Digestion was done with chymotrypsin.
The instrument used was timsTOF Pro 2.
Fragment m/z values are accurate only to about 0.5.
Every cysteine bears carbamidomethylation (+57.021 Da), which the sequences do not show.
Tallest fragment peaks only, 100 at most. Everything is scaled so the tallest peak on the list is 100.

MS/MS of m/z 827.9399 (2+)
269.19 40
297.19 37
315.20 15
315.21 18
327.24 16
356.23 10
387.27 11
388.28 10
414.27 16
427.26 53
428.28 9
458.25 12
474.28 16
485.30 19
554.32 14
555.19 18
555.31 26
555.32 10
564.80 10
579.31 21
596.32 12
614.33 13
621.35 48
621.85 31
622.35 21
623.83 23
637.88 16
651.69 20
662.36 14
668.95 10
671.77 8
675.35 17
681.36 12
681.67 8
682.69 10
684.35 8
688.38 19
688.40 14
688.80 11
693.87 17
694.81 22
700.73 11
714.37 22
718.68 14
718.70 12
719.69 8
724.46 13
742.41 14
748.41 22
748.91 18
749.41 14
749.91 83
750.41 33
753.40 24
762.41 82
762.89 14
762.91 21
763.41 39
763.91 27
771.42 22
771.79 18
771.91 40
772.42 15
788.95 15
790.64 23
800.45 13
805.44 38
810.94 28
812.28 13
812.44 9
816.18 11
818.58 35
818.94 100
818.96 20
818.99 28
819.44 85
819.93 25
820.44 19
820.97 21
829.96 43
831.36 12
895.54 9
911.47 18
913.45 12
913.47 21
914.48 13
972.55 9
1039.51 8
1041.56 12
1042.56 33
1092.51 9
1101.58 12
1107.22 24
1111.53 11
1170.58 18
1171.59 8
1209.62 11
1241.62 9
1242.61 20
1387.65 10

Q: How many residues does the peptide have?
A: A total of 16 residues.

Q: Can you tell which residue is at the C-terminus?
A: Leucine or isoleucine, L/I.

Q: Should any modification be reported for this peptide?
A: No, nothing to report.

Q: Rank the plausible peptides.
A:
* GVASVAEKTKEQASHL - 99%

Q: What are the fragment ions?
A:
269.19 → y2
297.19 → b4-H2O
315.21 → b4
356.23 → y3
414.27 → b5
427.26 → y4
428.28 → y4 13C
485.30 → b6
555.31 → y5
596.32 → b7-H2O
614.33 → b7
621.35 → y11++
684.35 → y6
724.46 → b8-H2O
742.41 → b8
749.91 → y14++
762.41 → b15++
812.28 → y7
818.94 → prec-H2O++
913.47 → y8
914.48 → y8 13C
1041.56 → y9
1170.58 → y10
1171.59 → y10 13C
1241.62 → y11

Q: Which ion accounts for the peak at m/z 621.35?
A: m/z 621.35 corresponds to y11++, i.e. the last 11 residues (AEKTKEQASHL), charge 2+.

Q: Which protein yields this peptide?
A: Beta-synuclein (SNCB, Q16143), residues 51 to 66.

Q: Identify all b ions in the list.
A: b4, b5, b6, b7, b8 and b15.

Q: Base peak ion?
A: It is prec-H2O++ at m/z 818.94: the whole peptide after loss of water.